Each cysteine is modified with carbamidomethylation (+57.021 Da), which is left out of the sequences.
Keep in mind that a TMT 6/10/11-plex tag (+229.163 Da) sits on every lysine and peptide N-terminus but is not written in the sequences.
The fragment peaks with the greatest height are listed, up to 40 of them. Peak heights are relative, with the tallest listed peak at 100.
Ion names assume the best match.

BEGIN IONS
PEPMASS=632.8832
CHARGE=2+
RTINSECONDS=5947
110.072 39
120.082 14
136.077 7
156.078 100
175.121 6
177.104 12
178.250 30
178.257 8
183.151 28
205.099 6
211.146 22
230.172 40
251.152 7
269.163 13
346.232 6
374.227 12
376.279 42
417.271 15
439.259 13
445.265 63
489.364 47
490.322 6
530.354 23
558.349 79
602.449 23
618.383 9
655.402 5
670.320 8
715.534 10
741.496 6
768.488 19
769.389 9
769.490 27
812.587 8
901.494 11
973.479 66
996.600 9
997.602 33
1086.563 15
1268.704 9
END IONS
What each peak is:
156.078  y1
269.163  y2
374.227  b2
445.265  b3
558.349  b4
655.402  b5
768.488  b6
996.600  b8
251.152  y2-H2O
346.232  a2
417.271  a3
530.354  a4
439.259  int. PLID
110.072  immonium H
230.172  tag ion
Assignment: GSAIPLIDLH (0.99)
Chemical formula: C55[13C]4H98N13[15N]O16; Calculated mass: 1263.7390 Da; Cleavages seen: 7 of 9; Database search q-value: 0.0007; Protein's organism: Desulfitobacterium hafniense; Stretches of unproven order: G1-S2, I7-D8

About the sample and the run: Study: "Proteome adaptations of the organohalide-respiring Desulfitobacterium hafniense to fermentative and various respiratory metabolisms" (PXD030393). Organism of origin: Desulfitobacterium hafniense DCB-2. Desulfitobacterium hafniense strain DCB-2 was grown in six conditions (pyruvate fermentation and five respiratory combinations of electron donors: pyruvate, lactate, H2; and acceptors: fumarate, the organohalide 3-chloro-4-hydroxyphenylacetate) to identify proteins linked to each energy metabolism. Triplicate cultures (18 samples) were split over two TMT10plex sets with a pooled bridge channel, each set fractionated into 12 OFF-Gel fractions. Sample conditions: strain: DCB-2; material: cells; extract: OFF-Gel peptide fraction; fraction: 06. Digestion of the proteins employed trypsin. MS/MS on Orbitrap Fusion Lumos, fragmentation by HCD.